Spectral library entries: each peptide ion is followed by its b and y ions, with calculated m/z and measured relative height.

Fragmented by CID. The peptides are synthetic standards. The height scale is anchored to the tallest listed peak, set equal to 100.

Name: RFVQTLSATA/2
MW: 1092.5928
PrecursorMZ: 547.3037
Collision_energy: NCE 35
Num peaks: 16
191.103 7 y2
262.140 2 y3
349.172 4 y4
373.221 2 b6++
403.245 2 b3
416.737 2 b7++
452.256 8 b8++
462.256 2 y5
502.780 100 b9++
531.304 4 b4
563.304 3 y6
632.352 2 b5
691.362 2 y7
745.436 18 b6
832.468 8 b7
903.505 25 b8

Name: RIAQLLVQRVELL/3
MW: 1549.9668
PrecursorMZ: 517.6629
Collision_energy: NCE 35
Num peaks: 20
245.186 11 y2
291.690 1 b5++
348.232 5 b6++
374.229 4 y3
379.232 1 y6++
397.766 8 b7++
428.766 3 y7++
461.795 2 b8++
469.288 2 b4
473.297 4 y4
485.308 1 y8++
539.846 7 b9++
582.372 6 b5
589.380 14 b10++
629.398 3 y5
653.901 52 b11++
695.456 4 b6
710.443 100 b12++
757.457 7 y6
856.525 5 y7

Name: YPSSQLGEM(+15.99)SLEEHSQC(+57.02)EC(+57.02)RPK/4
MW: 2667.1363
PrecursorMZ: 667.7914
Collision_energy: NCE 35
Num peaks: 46
244.166 3 y2
261.123 8 b2
280.652 5 y4++
348.155 3 b3
400.267 4 y3
401.178 2 y9+++
425.189 2 y6++
435.187 2 b4
444.192 2 y10+++
487.207 3 y11+++
489.218 2 y7++
524.901 5 y12+++
532.734 9 y8++
553.912 11 y13+++
560.297 5 y4
563.246 13 b5
601.264 21 y9++
602.924 38 y14+++
645.938 15 y15+++
676.330 16 b6
689.340 5 y5
702.640 19 y17+++
730.306 98 y11++
733.352 9 b7
745.326 7 y18+++
774.337 11 y19+++
786.848 41 y12++
802.849 4 b14++
803.347 63 y20+++
809.000 10 b20+++
830.364 100 y13++
835.698 31 y21+++
841.351 4 b21+++
846.365 2 b15++
849.371 6 y6
862.394 19 b8
903.882 42 y14++
910.394 2 b16++
968.403 7 y15++
977.429 2 y7
996.914 33 y16++
1009.430 5 b9
1053.456 10 y17++
1054.930 7 b18++
1064.461 2 y8
1096.462 6 b10

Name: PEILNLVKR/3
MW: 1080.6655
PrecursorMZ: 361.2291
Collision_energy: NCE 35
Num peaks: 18
175.119 14 y1
201.645 8 y3++
227.103 31 b2
258.187 8 y4++
303.214 34 y2
315.208 11 y5++
340.187 12 b3
371.750 18 y6++
402.282 38 y3
428.292 100 y7++
453.271 6 b4
454.284 4 b8++
492.814 100 y8++
515.366 10 y4
567.314 15 b5
629.409 14 y5
680.398 7 b6
742.493 5 y6

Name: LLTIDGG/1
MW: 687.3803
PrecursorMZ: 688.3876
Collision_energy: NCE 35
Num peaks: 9
227.175 5 b2
248.088 7 y3
328.223 27 b3
361.172 13 y4
441.307 20 b4
462.219 42 y5
556.334 100 b5
575.304 4 y6
613.356 15 b6

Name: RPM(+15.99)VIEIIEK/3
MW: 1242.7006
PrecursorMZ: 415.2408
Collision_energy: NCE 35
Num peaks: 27
147.113 4 y1
195.123 2 y3++
201.102 10 b3++
250.636 9 b4++
251.665 7 y4++
254.161 57 b2
276.155 7 y2
307.178 75 b5++
316.187 19 y5++
371.699 42 b6++
372.729 26 y6++
389.239 20 y3
401.197 19 b3
422.263 2 y7++
428.241 14 b7++
484.784 6 b8++
495.781 71 y8++
500.265 52 b4
502.324 30 y4
544.307 2 y9++
549.305 9 b9++
613.349 16 b5
631.366 100 y5
742.392 12 b6
744.450 13 y6
843.519 1 y7
855.476 2 b7

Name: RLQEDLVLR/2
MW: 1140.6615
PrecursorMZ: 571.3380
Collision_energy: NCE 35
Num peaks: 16
175.119 9 y1
270.192 2 b2
288.203 2 y2
387.271 1 y3
398.251 2 b3
427.740 1 b7++
500.355 100 y4
527.294 15 b4
615.382 15 y5
642.321 98 b5
744.425 3 y6
755.405 12 b6
854.473 30 b7
872.484 6 y7
967.557 29 b8
985.568 15 y8

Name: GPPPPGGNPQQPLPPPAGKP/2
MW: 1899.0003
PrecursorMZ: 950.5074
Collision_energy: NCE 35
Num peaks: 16
503.261 2 b6
560.283 1 b7
674.326 2 b8
776.466 4 y8
824.944 9 y17++
873.519 100 y9
899.437 6 b10
921.997 4 y19++
1001.578 8 y10
1226.689 13 y12
1340.732 2 y13
1397.754 2 y14
1551.828 5 y16
1648.881 7 y17
1656.849 3 b18
1745.933 5 y18

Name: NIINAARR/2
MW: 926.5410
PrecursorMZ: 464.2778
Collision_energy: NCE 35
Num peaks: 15
175.119 18 y1
228.134 13 b2
294.172 5 y5++
331.220 6 y2
341.218 7 b3
350.714 13 y6++
377.222 14 b7++
402.257 3 y3
407.256 6 y7++
455.261 100 b4
473.294 2 y4
526.298 3 b5
587.337 6 y5
700.421 7 y6
753.437 22 b7

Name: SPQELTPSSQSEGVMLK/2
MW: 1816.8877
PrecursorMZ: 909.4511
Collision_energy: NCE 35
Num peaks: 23
391.237 4 y3
442.193 7 b4
547.327 3 y5
555.277 12 b5
632.316 1 y12++
656.325 23 b6
676.370 2 y6
763.402 4 y7
817.409 5 y15++
840.410 1 b8
865.935 3 y16++
891.460 7 y8
978.492 4 y9
1055.500 1 b10
1065.525 3 y10
1162.577 100 y11
1263.625 38 y12
1271.575 2 b12
1376.709 8 y13
1427.665 5 b14
1505.752 3 y14
1558.705 2 b15
1671.789 2 b16

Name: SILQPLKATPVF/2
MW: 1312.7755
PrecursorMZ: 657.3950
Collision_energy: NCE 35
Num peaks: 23
201.123 4 b2
314.207 11 b3
331.697 2 y6++
362.207 33 y3
436.766 2 y8++
442.266 20 b4
463.255 4 y4
500.795 7 y9++
525.321 8 b10++
534.292 2 y5
539.319 2 b5
557.337 17 y10++
574.856 56 b11++
613.879 3 y11++
662.387 2 y6
775.471 2 y7
780.498 3 b7
851.535 5 b8
872.524 100 y8
952.583 78 b9
1000.583 9 y9
1113.667 3 y10
1148.704 5 b11

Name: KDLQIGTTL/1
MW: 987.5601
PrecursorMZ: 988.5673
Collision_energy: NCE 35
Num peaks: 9
357.213 32 b3
485.272 21 b4
504.303 11 y5
598.356 82 b5
632.361 11 y6
655.377 23 b6
745.445 16 y7
756.425 72 b7
857.473 100 b8